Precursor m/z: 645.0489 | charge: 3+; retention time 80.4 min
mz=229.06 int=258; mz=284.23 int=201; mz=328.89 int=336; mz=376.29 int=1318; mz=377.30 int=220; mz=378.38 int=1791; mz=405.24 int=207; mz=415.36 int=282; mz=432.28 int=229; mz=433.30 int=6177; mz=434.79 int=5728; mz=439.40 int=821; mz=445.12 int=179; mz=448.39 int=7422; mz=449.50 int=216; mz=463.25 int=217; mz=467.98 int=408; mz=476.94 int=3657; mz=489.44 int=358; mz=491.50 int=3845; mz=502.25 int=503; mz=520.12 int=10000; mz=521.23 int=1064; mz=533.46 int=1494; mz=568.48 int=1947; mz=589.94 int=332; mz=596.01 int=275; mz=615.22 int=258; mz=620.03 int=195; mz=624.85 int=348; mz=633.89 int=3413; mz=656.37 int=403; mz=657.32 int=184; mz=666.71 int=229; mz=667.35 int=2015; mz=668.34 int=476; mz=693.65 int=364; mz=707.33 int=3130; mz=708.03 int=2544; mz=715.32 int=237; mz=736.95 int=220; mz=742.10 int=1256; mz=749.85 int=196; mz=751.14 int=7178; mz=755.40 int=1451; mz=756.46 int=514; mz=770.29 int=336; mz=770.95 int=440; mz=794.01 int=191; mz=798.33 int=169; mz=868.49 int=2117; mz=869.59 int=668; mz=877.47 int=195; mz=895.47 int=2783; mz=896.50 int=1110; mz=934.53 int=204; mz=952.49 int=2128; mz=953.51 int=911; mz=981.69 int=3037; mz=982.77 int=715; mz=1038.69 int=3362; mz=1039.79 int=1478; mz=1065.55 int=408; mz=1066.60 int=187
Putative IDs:
1. (tmt)-GQIQVILGPMFSGK(tmt), probability 99%
Elemental formula: C83[13C]8H151N19[15N]2O22S
Error: -1.2 ppm
Share of listed intensity explained: 89%
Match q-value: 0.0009
Source protein: Thymidine kinase, cytosolic (TK1, P04183)
Species: Homo sapiens
Annotated peaks: y1 (376.29) | y2 (433.30) | y4 (667.35) | y6 (895.47) | y6++ (448.39) | y7 (952.49) | y7++ (476.94) | y8 (1065.55) | y8++ (533.46) | y9++ (589.94) | b4 (656.37) | b5 (755.40) | b5++ (378.38) | b6 (868.49) | b6++ (434.79) | b7 (981.69) | b7++ (491.50) | b8 (1038.69) | b9++ (568.48) | b10++ (633.89) | b11++ (707.33) | b12++ (751.14) | y3-H2O (502.25) | b10-H2O++ (624.85) | b12-H2O++ (742.10) | b8++ or y3 (520.12) | y1 M+1 (377.30) | b4 M+1 (657.32) | y4 M+1 (668.34) | b5 M+1 (756.46) | b6 M+1 (869.59) | y6 M+1 (896.50) | y7 M+1 (953.51) | b7 M+1 (982.77) | b8 M+1 (1039.79) | y8 M+1 (1066.60)

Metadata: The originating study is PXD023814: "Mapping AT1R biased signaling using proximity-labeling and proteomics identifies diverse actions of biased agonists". Derived from Homo sapiens. Experimental condition: material: cells (streptavidin-enriched proximity-labeled proteins); genotype: doxycycline-inducible AT1R-APEX overexpression; extract: biotin-streptavidin enrichment; method: TMT multiplexed labeling, Orbitrap. The proteins had been digested by trypsin. Acquired with CID fragmentation. The fragment scans are low resolution (about ±0.5 m/z).